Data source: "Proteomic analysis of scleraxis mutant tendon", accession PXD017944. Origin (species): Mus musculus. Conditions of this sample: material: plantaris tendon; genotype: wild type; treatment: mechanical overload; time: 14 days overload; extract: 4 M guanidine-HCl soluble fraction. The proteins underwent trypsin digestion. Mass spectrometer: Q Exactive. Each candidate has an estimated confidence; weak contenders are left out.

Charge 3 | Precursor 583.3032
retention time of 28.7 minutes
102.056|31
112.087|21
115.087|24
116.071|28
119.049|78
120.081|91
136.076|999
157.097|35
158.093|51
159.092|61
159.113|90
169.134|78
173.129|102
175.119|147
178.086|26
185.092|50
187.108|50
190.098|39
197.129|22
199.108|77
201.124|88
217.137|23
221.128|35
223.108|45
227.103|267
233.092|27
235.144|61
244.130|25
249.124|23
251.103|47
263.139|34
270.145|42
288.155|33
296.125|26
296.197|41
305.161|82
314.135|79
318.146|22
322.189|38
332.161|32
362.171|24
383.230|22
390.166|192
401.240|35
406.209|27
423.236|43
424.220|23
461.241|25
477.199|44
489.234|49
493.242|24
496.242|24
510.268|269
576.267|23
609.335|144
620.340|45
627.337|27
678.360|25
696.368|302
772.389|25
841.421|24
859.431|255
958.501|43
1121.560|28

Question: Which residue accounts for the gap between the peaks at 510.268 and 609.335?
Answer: The separation is 99.067, consistent with valine (V) at residue mass 99.068.

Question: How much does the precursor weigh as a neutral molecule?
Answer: The calculation (m/z − 1.00728) × 3 returns 1746.888 Da.

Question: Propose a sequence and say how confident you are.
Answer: ISLSPEYVYSVSTFR
Assignment confidence: 0.99
Other candidates: none

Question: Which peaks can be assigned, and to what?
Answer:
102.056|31 immonium E
112.087|21 immonium R-NH3
115.087|24 ?
116.071|28 ?
119.049|78 ?
120.081|91 immonium F
136.076|999 immonium Y
157.097|35 internal-SP-CO
158.093|51 y1-NH3
159.092|61 ?
159.113|90 internal-SV-CO
169.134|78 ?
173.129|102 a2
175.119|147 y1
178.086|26 ?
185.092|50 internal-SP
187.108|50 internal-SV
190.098|39 ?
197.129|22 ?
199.108|77 internal-PE-CO
201.124|88 b2
217.137|23 ?
221.128|35 internal-TF-CO
223.108|45 internal-YS-CO
227.103|267 internal-PE
233.092|27 internal-YS-H2O
235.144|61 internal-YV-CO
244.130|25 ?
249.124|23 internal-TF
251.103|47 internal-YS
263.139|34 internal-YV
270.145|42 internal-SLS-H2O
288.155|33 internal-SLS
296.125|26 internal-SPE-H2O
296.197|41 b3-H2O
305.161|82 y2-NH3
314.135|79 internal-SPE
318.146|22 ?
322.189|38 y2
332.161|32 ?
362.171|24 ?
383.230|22 b4-H2O
390.166|192 internal-PEY
401.240|35 b4
406.209|27 y3-NH3
423.236|43 y3
424.220|23 ?
461.241|25 ?
477.199|44 internal-SPEY
489.234|49 internal-PEYV
493.242|24 y4-NH3
496.242|24 ?
510.268|269 y4
576.267|23 ?
609.335|144 y5
620.340|45 ?
627.337|27 b6
678.360|25 y6-H2O
696.368|302 y6
772.389|25 b7-H2O
841.421|24 y7-H2O
859.431|255 y7
958.501|43 y8
1121.560|28 y9

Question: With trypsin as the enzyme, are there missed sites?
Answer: Zero.

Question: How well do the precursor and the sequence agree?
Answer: The computed m/z is 583.3016; the error is therefore +2.8 ppm.

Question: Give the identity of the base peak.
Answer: You are looking at immonium Y at m/z 136.076, which corresponds to the immonium ion of tyrosine.

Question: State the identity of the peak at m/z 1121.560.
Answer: Ion: y9. m/z: 1121.560. Corresponds to the last 9 residues (YVYSVSTFR), charge 1+.